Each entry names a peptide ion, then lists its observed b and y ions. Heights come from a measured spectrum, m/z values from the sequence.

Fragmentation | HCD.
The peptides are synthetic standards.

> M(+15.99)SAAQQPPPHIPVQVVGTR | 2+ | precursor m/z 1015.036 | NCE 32
175.119 : 5.2% y1, 235.075 : 10.9% b2, 306.112 : 11.6% b3, 333.188 : 2.8% y3,
377.149 : 12.2% b4, 432.257 : 2.0% y4, 505.208 : 8.5% b5, 601.854 : 7.2% y11++,
633.266 : 12.3% b6, 650.380 : 24.1% y12++, 698.907 : 66.6% y13++, 730.319 : 2.3% b7,
855.505 : 59.0% y8, 862.484 : 1.9% y16++, 968.589 : 12.5% y9, 1061.483 : 4.5% b10,
1105.648 : 4.8% y10, 1174.567 : 5.1% b11, 1202.700 : 15.5% y11, 1299.753 : 33.4% y12,
1396.806 : 100.0% y13, 1524.865 : 5.2% y14

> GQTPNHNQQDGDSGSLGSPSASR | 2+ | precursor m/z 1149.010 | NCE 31
175.119 : 8.5% y1, 186.087 : 11.5% b2, 262.151 : 14.8% y2, 517.273 : 42.1% y5,
604.305 : 17.4% y6, 635.290 : 27.1% b6, 661.326 : 33.8% y7, 749.333 : 22.3% b7,
774.410 : 14.3% y8, 861.442 : 10.3% y9, 877.391 : 6.9% b8, 900.399 : 29.9% y18++,
1005.496 : 79.1% y11, 1005.947 : 100.0% y20++, 1056.470 : 35.4% y21++, 1120.477 : 34.1% b10,
1120.500 : 34.1% y22++, 1177.544 : 75.9% y13, 1292.525 : 48.7% b12, 1292.571 : 48.7% y14,
1420.630 : 23.9% y15, 1548.688 : 22.1% y16, 1662.731 : 29.5% y17

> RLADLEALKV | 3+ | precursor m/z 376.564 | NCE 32
118.086 : 3.3% y1, 246.181 : 24.4% y2, 270.192 : 6.7% b2, 341.230 : 6.4% b3,
359.265 : 6.1% y3, 430.302 : 6.2% y4, 456.257 : 100.0% b4, 559.345 : 3.9% y5,
569.341 : 18.8% b5, 698.383 : 5.2% b6